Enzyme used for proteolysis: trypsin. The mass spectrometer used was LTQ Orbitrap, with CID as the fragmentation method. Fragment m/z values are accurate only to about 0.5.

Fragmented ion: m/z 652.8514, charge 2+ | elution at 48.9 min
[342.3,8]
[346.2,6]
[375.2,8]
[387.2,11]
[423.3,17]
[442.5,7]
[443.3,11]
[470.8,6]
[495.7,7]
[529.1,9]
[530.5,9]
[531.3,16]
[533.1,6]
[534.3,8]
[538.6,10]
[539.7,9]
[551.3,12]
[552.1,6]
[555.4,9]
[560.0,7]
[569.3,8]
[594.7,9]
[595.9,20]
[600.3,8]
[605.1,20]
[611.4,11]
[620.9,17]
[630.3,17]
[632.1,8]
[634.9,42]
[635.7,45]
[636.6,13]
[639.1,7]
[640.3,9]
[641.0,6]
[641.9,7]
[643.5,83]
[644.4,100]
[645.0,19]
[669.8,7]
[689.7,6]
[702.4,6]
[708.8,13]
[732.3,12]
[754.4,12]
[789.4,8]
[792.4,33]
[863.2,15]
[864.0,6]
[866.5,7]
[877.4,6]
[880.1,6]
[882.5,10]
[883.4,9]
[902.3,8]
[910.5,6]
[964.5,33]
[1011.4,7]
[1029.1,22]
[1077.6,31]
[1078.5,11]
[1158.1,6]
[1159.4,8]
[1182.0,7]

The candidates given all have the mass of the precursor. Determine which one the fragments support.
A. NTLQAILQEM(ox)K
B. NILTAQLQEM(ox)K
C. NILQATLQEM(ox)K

Choose B, NILTAQLQEM(ox)K.

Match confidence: very strong
Annotated peaks: 423.3 -> y3; 534.3 -> y4-NH3; 551.3 -> y4; 595.9 -> y10^2; 643.5 -> p-H2O^2; 754.4 -> b7; 792.4 -> y6; 882.5 -> b8; 964.5 -> y8; 1011.4 -> b9; 1077.6 -> y9; 1078.5 -> y9 13C